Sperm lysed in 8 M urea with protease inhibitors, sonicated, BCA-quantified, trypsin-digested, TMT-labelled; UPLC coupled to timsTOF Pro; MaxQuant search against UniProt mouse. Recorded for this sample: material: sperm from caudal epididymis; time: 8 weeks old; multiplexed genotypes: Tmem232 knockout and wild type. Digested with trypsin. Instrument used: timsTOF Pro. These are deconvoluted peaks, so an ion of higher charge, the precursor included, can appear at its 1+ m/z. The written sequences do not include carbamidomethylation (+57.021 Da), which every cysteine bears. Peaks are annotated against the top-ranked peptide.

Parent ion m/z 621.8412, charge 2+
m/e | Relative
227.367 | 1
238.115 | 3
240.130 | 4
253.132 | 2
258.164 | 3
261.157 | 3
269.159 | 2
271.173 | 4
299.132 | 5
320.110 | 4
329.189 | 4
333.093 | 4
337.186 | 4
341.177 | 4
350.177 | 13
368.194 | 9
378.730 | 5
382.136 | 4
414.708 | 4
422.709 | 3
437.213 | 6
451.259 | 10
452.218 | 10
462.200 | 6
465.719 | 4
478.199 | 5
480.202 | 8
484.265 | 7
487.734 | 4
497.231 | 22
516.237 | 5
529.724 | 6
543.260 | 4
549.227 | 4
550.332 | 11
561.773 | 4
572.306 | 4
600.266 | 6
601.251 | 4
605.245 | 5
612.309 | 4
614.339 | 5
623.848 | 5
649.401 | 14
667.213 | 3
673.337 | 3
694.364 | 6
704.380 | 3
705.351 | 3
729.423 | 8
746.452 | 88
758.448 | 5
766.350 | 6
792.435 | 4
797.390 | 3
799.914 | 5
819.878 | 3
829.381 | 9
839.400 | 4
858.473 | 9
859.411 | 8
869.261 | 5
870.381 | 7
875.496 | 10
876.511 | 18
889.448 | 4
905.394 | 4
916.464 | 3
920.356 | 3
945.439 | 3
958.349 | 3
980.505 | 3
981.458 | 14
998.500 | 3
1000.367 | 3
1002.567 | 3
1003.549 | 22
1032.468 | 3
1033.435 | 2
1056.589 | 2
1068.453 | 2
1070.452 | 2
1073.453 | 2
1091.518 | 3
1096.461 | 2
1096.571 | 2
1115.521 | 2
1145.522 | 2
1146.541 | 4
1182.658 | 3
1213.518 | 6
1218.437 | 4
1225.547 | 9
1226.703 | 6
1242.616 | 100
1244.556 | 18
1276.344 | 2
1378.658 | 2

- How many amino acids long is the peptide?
  10 residues.

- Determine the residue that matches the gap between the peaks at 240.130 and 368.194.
  Taking the difference yields 128.064, in agreement with glutamine (Q), residue mass 128.059.

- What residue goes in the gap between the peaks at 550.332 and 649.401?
  The match is valine (V): gap 99.069, residue mass 99.068.

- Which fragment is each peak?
  451.259 y3 +YLR, 550.332 y4 +V, 649.401 y5 +V, 746.452 y6 +P, 875.496 y7 +E, 1003.549 y8 +Q, 240.130 b2 +(-17.03)-QK, 368.194 b3 +Q, 497.231 b4 +E, 792.435 b7 +PVV, 271.173 y2-17, 729.423 y6-17, 858.473 y7-17, 350.177 b3-18, 480.202 b4-17

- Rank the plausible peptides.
  (-17.03)-QKQEPVVYLR 0.99